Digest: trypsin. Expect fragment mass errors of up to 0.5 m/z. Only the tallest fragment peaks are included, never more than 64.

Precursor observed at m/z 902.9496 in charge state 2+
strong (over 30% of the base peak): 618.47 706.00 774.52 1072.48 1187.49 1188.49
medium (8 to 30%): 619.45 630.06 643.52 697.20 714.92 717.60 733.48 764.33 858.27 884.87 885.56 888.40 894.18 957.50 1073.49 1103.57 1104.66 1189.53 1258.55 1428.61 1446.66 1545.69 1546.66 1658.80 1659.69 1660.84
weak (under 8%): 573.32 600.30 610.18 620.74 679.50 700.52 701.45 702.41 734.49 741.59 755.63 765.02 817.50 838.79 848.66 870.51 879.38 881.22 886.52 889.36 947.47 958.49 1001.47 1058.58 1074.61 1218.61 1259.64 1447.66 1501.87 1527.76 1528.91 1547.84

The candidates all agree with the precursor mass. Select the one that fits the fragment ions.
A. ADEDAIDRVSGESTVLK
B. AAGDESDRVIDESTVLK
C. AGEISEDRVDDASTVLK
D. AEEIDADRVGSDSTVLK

Answer: C (AGEISEDRVDDASTVLK). The matched b and y ions number 8 for A, 5 for B, 21 for C and 5 for D.

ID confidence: 0.99
Peak identities:
  1187.49 b11
  618.47 y6
  1072.48 b10
  1188.49 b11 isotope
  774.52 y14++
  1545.69 b15
  1103.57 y10
  1658.80 b16
  733.48 y7
  894.18 prec-H2O++
  1546.66 b15 isotope
  630.06 b12++
  1073.49 b10 isotope
  1446.66 b14
  619.45 y6 isotope
  1104.66 y10 isotope
  1428.61 b14-H2O
  858.27 b8
  957.50 b9
  1659.69 b16 isotope
  1258.55 b12
  734.49 y7 isotope
  702.41 b7
  1259.64 b12 isotope
  958.49 b9 isotope
  1527.76 b15-H2O
  1218.61 y11
  600.30 y6-H2O
  947.47 y9
  1528.91 b15-H2O isotope
  1447.66 b14 isotope